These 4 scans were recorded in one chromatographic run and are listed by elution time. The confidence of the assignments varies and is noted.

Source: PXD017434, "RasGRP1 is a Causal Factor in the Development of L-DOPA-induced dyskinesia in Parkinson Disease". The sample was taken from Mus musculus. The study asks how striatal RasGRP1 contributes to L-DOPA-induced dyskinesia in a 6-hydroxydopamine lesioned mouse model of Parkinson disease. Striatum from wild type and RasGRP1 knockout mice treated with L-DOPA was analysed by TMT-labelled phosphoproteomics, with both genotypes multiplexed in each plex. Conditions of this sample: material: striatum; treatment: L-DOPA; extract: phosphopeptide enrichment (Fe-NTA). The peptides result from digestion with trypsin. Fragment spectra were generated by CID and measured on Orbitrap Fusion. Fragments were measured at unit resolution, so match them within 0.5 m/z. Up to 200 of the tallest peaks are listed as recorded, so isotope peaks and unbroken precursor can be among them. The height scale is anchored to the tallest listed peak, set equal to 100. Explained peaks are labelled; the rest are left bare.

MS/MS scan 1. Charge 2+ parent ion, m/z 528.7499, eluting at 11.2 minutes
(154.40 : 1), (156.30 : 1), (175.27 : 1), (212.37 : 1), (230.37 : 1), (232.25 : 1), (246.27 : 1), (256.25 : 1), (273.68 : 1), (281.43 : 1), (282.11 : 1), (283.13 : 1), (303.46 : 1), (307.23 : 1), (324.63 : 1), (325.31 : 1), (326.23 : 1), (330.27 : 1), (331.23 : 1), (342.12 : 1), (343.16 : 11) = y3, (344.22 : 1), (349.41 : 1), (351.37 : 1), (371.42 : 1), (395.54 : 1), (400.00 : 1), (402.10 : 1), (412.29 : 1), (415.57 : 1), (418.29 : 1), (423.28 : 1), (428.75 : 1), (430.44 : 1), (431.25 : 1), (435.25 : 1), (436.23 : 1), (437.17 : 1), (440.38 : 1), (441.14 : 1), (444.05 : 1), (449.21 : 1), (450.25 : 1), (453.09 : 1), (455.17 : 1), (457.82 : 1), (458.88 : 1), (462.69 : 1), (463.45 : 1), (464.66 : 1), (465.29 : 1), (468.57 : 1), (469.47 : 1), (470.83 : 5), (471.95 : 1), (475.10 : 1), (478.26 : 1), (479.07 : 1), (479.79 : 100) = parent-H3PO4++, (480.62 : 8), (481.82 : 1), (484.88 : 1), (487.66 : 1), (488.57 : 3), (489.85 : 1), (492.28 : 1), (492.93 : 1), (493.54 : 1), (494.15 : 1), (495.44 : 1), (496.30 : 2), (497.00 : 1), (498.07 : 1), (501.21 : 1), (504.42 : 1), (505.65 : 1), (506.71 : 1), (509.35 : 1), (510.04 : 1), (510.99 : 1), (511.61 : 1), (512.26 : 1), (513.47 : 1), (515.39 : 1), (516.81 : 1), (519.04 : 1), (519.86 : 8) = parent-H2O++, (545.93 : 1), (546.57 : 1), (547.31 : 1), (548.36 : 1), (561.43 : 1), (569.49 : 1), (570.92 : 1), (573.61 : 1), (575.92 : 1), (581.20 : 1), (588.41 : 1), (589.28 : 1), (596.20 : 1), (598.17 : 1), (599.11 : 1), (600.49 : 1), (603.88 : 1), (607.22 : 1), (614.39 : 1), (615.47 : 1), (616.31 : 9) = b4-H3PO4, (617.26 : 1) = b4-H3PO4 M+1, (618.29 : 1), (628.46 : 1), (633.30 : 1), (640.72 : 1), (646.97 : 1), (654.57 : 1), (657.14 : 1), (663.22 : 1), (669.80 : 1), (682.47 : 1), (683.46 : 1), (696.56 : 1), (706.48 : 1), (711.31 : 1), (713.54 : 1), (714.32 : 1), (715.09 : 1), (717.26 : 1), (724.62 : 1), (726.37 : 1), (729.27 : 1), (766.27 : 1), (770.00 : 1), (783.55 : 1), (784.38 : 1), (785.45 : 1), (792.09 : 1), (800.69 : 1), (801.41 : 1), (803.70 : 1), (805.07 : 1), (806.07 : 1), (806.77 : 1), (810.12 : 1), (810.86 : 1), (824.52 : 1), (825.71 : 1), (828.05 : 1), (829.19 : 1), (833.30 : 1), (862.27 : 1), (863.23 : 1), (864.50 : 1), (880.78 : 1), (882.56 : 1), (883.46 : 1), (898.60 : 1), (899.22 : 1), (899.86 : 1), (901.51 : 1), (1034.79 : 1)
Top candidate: [TMT6plex]-TSES[Phospho]PAR, low / [TMT6plex]-TS[Phospho]ESPAR, very low / [TMT6plex]-T[Phospho]SESPAR, very low
Positional isomers that this scan does not fully resolve.

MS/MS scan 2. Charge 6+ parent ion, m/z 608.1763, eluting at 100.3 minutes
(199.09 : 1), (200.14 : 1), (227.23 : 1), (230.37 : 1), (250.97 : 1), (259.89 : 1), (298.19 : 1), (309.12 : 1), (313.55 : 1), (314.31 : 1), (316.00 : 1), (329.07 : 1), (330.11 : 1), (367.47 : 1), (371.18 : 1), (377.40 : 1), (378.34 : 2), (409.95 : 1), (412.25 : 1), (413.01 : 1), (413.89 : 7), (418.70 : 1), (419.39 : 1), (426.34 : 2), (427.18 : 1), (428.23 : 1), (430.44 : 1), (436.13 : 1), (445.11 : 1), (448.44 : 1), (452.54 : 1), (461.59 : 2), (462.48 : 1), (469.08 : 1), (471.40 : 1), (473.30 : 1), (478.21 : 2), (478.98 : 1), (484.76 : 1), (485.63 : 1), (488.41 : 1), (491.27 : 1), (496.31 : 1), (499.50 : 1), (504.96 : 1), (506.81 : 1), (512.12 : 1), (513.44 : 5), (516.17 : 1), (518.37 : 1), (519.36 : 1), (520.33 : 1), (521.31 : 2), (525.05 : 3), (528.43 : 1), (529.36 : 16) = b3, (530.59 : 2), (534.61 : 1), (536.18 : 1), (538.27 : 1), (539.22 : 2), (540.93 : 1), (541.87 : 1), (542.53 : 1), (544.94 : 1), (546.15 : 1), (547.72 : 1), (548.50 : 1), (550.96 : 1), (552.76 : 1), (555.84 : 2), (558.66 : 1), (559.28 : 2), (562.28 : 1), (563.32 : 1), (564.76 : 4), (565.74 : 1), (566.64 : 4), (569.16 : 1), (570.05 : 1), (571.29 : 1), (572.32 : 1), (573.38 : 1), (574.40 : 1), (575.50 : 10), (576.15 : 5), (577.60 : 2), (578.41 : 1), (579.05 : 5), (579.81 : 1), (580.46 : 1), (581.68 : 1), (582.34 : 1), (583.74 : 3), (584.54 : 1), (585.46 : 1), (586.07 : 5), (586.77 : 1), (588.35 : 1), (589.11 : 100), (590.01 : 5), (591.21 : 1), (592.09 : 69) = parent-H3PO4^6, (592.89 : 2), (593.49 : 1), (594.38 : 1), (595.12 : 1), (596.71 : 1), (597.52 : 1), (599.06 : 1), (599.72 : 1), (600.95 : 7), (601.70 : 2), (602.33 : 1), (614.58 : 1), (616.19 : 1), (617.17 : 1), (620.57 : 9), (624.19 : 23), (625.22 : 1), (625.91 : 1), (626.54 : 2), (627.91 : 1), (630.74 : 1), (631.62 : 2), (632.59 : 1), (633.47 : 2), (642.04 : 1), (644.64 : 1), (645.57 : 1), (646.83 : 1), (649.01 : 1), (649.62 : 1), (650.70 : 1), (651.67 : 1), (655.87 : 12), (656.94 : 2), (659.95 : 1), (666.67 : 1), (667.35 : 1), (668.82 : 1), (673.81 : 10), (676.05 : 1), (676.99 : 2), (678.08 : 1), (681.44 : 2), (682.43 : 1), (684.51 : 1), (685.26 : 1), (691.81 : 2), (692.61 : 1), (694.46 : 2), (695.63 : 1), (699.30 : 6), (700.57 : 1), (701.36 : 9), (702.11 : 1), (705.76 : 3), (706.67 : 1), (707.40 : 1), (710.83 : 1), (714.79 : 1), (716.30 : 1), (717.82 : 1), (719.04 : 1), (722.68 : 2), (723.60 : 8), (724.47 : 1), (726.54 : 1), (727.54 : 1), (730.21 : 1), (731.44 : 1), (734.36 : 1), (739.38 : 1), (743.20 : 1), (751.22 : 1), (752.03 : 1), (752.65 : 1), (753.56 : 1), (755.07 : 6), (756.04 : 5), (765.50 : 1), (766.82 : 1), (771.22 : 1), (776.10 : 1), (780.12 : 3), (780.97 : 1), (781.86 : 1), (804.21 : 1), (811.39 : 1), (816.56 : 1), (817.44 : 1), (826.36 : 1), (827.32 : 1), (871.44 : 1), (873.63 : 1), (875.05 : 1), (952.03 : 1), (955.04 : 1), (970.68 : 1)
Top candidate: [TMT6plex]-VTVPEAQAK[TMT6plex]S[Phospho]PTAGDK[TMT6plex]DGPTLPSK[TMT6plex]PR, medium / [TMT6plex]-VTVPEAQAK[TMT6plex]SPTAGDK[TMT6plex]DGPT[Phospho]LPSK[TMT6plex]PR, very low / [TMT6plex]-VTVPEAQAK[TMT6plex]SPTAGDK[TMT6plex]DGPTLPS[Phospho]K[TMT6plex]PR, very low / [TMT6plex]-VTVPEAQAK[TMT6plex]SPT[Phospho]AGDK[TMT6plex]DGPTLPSK[TMT6plex]PR, very low
Positional isomers that this scan does not fully resolve.

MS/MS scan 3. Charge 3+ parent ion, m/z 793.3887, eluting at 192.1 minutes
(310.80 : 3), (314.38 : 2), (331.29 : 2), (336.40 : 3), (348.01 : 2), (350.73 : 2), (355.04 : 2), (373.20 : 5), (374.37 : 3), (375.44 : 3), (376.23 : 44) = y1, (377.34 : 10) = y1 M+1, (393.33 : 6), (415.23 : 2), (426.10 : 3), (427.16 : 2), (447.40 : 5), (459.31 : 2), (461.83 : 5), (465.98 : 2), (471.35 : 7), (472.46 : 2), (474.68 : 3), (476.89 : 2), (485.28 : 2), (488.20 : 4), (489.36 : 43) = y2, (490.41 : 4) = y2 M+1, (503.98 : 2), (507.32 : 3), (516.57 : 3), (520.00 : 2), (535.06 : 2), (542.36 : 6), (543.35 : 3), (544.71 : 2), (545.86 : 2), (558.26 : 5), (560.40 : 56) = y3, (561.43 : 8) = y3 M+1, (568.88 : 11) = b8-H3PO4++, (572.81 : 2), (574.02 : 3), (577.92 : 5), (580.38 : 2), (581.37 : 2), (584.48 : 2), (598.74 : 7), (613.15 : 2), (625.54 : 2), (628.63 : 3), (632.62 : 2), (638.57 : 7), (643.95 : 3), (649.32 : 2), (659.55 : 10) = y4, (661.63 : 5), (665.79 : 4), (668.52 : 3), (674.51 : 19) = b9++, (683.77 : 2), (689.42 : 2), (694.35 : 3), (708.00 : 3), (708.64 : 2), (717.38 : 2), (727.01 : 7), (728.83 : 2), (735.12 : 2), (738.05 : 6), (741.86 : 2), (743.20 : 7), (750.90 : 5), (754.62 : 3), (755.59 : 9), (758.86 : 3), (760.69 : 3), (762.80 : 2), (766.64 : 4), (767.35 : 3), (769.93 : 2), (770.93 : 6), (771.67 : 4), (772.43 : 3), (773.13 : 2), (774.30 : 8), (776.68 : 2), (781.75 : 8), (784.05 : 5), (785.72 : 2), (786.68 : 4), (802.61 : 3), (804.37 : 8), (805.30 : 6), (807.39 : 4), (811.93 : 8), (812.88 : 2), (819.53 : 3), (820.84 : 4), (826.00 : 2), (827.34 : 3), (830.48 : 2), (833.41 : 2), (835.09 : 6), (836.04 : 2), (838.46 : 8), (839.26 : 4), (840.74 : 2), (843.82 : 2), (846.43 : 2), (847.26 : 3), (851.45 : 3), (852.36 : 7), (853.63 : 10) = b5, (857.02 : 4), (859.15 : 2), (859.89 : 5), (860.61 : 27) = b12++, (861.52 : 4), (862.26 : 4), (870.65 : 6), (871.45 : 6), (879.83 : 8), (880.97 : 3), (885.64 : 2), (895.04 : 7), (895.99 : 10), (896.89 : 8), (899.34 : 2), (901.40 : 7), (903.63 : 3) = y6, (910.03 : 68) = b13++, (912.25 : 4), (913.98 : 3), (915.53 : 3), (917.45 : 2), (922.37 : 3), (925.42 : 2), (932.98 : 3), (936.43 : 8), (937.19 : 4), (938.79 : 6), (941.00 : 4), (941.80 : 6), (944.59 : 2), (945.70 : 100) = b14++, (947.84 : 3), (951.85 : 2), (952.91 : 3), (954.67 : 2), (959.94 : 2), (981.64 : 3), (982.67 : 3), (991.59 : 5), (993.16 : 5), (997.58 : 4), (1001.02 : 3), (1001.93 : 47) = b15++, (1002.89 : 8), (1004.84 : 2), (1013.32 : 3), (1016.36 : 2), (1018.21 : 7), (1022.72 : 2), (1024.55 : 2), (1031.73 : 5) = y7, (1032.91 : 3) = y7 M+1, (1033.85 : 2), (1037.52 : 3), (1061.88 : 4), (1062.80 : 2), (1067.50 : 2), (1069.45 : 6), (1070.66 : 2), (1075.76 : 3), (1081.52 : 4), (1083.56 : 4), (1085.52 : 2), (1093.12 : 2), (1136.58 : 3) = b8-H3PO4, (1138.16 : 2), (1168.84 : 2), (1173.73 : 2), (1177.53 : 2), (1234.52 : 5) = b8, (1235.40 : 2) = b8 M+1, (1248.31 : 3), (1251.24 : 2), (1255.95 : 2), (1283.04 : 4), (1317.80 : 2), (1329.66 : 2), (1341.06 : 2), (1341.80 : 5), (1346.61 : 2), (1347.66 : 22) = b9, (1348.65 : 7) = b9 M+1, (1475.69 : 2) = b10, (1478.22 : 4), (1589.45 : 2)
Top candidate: [TMT6plex]-ETS[Phospho]PETS[Phospho]LIQDEVALK[TMT6plex], very low / [TMT6plex]-ETS[Phospho]PET[Phospho]SLIQDEVALK[TMT6plex], very low / [TMT6plex]-ET[Phospho]S[Phospho]PETSLIQDEVALK[TMT6plex], very low / [TMT6plex]-ET[Phospho]SPETS[Phospho]LIQDEVALK[TMT6plex], very low
Positional isomers that this scan does not fully resolve.

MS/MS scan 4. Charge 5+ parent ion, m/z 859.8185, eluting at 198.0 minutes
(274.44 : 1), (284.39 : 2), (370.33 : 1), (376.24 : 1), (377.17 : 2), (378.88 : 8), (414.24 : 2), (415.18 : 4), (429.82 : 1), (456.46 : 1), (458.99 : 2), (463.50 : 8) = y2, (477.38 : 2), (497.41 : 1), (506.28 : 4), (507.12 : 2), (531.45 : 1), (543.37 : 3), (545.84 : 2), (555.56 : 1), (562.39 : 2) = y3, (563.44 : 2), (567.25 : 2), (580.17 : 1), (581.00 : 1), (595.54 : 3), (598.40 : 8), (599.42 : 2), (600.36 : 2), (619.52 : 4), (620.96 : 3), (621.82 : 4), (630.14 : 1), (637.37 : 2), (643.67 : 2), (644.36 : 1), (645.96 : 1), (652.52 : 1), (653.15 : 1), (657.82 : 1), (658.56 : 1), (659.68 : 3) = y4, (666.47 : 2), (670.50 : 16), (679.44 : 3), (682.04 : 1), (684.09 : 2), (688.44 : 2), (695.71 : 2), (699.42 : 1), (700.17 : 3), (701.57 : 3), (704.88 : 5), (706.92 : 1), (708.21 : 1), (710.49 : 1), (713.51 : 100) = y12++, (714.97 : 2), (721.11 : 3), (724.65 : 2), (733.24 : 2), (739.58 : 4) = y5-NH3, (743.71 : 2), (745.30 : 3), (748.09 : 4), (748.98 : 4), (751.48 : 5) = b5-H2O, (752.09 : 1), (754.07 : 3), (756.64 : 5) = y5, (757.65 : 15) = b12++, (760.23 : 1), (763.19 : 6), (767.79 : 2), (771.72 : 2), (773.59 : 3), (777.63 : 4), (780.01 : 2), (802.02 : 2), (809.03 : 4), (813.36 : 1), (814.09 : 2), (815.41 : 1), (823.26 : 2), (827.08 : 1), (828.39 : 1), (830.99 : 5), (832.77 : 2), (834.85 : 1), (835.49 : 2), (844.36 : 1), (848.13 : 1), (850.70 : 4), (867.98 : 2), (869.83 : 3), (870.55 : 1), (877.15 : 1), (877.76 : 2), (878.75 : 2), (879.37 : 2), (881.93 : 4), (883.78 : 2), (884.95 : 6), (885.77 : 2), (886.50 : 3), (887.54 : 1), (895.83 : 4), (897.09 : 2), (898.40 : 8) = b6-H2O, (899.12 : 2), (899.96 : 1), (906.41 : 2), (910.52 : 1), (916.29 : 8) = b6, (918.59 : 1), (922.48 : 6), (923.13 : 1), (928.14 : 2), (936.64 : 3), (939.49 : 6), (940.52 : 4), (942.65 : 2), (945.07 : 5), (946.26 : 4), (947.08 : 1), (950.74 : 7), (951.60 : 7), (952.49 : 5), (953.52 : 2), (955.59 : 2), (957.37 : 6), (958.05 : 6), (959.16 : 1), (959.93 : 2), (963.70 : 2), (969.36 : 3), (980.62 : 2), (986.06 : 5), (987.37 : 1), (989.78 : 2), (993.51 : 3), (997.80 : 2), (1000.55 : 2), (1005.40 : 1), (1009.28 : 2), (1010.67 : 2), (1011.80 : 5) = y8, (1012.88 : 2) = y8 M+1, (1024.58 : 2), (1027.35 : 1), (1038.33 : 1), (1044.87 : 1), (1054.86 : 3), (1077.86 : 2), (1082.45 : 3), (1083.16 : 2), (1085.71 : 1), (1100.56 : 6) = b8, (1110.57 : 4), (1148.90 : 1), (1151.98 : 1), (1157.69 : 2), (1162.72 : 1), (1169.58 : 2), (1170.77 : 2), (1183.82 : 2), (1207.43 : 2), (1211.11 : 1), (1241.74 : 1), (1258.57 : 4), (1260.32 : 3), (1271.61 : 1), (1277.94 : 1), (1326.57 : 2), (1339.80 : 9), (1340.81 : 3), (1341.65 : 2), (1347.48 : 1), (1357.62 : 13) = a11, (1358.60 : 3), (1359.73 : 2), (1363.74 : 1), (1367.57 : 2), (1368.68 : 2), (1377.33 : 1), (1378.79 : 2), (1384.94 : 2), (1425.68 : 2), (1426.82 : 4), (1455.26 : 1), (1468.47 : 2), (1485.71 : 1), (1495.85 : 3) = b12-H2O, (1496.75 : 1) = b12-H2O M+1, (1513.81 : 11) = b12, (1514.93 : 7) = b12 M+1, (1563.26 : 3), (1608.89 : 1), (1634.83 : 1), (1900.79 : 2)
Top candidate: [TMT6plex]-TS[Phospho]PSSFPSPSTQPPGPSWTATFDTVPMDAPTGPPVSK[TMT6plex], low / [TMT6plex]-TSPS[Phospho]SFPSPSTQPPGPSWTATFDTVPMDAPTGPPVSK[TMT6plex], very low / [TMT6plex]-T[Phospho]SPSSFPSPSTQPPGPSWTATFDTVPMDAPTGPPVSK[TMT6plex], very low / [TMT6plex]-TSPSS[Phospho]FPSPSTQPPGPSWTATFDTVPMDAPTGPPVSK[TMT6plex], very low
Positional isomers that this scan does not fully resolve.